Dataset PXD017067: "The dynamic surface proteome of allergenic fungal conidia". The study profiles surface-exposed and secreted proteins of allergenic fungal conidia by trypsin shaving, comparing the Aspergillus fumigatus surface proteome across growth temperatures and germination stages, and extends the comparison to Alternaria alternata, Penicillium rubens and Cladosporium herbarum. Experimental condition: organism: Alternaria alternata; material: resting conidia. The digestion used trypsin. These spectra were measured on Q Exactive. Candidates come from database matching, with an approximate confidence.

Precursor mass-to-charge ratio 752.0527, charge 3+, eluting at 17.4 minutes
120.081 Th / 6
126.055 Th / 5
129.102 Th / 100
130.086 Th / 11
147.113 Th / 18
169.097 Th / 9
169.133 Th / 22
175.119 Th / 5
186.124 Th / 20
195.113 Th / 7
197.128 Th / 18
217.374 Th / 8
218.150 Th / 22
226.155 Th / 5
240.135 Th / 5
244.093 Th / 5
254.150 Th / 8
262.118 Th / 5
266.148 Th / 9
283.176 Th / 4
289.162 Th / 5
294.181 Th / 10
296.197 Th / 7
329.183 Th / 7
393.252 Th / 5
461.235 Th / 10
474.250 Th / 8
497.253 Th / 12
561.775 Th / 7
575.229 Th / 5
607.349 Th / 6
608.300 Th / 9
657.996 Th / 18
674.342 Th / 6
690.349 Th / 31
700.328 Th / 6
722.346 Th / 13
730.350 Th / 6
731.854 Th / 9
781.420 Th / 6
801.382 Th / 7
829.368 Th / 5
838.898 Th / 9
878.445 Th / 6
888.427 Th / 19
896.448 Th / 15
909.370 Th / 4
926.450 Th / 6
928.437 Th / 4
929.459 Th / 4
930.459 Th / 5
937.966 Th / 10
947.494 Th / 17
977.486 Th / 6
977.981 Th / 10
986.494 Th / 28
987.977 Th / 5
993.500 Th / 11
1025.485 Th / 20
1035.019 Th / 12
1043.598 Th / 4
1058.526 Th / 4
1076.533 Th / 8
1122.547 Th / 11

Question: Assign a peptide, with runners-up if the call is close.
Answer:
* GKPPVVVDRDDEPKNFNEAK | 99%

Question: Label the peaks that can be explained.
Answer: 120.081 (imm(F)), 129.102 (y1-H2O+), 130.086 (y1-NH3+), 147.113 (y1+), 169.097 (b2-NH3+), 169.133 (int(PV-CO)), 186.124 (b2+), 195.113 (int(PP)), 197.128 (int(PV)), 218.150 (y2+), 226.155 (int(KP)), 244.093 (int(NE)), 262.118 (int(NF)), 266.148 (b3-NH3+), 283.176 (b3+), 294.181 (int(PPV)), 296.197 (int(PVV)), 329.183 (y3-H2O+), 393.252 (int(PPVV)), 461.235 (y4+), 474.250 (y8++), 607.349 (int(PPVVVD)), 608.300 (y5+), 657.996 (y17+++), 690.349 (y18+++), 722.346 (y6+), 730.350 (int(PKNFNE)), 731.854 (y12++), 838.898 (y14++), 888.427 (y15++), 929.459 (y16-NH3++), 930.459 (y8-NH3+), 937.966 (y16++), 947.494 (y8+), 977.486 (y17-H2O++), 977.981 (y17-NH3++), 986.494 (y17++), 1035.019 (y18++), 1058.526 (y9-H2O+), 1076.533 (y9+)